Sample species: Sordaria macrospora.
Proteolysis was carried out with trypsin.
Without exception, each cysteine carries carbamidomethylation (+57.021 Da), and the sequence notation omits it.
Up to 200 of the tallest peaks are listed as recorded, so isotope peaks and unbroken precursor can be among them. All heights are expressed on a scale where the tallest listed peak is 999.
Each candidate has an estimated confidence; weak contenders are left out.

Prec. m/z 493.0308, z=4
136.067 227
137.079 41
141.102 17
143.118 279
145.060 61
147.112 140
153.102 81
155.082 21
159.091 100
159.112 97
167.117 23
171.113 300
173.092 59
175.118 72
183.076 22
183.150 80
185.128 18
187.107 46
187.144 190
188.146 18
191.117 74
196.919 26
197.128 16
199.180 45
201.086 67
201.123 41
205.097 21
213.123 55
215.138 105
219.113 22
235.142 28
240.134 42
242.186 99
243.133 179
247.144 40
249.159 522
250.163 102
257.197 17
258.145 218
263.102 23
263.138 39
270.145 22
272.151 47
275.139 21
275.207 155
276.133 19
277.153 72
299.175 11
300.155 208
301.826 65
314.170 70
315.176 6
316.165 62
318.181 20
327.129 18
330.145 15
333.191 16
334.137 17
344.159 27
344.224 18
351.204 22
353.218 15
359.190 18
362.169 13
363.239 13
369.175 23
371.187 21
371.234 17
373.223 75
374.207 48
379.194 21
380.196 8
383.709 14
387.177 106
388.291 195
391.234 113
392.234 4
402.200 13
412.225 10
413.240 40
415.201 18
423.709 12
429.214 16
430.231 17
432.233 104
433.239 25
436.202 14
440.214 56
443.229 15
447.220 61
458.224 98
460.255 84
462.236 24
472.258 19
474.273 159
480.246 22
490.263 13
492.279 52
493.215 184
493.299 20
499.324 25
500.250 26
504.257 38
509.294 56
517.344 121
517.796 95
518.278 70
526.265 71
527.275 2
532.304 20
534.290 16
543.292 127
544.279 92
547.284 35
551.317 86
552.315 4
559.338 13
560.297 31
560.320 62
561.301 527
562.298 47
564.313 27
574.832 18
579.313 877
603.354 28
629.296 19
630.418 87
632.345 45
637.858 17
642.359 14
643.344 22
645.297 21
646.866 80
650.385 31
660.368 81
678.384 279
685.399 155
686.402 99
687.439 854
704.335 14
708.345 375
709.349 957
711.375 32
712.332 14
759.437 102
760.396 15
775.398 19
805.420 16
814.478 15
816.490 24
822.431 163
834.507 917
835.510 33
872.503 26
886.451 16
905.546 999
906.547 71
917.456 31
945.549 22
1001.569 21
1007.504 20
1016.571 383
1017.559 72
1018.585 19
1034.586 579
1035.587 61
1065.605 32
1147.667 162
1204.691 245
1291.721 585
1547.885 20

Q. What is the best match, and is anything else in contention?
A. KYVTSVSGLEAFGLELKK
Posterior probability: 99%

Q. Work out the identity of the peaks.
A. 143.12 internal GL-CO, 145.06 internal SG, 147.11 y1, 159.11 internal SV-CO, 171.11 internal GL, 173.09 internal EA-CO, 183.08 internal EA-H2O, 187.11 internal SV, 191.12 internal AF-CO, 201.09 internal EA, 201.12 internal VT, 205.10 internal FG, 215.14 internal LE-CO, 219.11 internal AF, 235.14 internal YV-CO, 240.13 internal SGL-H2O, 242.19 internal LK, 243.13 internal LE, 257.20 y2-H2O, 258.15 internal SGL, 263.14 internal YV, 275.14 b2-NH3, 275.21 y2, 276.13 internal AFG, 300.16 internal GLE, 314.17 internal LEA, 315.18 internal LEA M+1, 318.18 internal FGL, 344.22 y6²⁺, 363.24 a3, 373.22 b3-H2O, 374.21 b3-NH3, 388.29 y3, 391.23 b3, 392.23 b3 M+1, 413.24 internal GLEL, 447.22 internal FGLE, 474.27 b4-H2O, 499.32 y4-H2O, 517.80 y9²⁺, 551.32 a5, 561.30 b5-H2O, 579.31 b5, 630.42 y5, 637.86 y12-NH3²⁺, 650.39 a6, 660.37 b6-H2O, 678.38 b6, 687.44 y6, 816.49 y7-H2O, 822.43 b8, 834.51 y7, 835.51 y7 M+1, 905.55 y8, 906.55 y8 M+1, 1016.57 y9-H2O, 1017.56 y9-NH3, 1034.59 y9, 1035.59 y9 M+1, 1147.67 y10, 1204.69 y11, 1291.72 y12

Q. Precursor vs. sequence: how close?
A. The calculated m/z is 493.0306, so the error is +0.5 ppm.

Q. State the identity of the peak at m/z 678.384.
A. At m/z 678.384: b6, corresponding to the first 6 residues (KYVTSV), charge 1+.

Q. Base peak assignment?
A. The peak at m/z 905.546 comes from y8, that is, the last 8 residues (AFGLELKK), charge 1+.

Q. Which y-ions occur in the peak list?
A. y1, y2, y3, y5, y6, y7, y8, y9, y10, y11 and y12.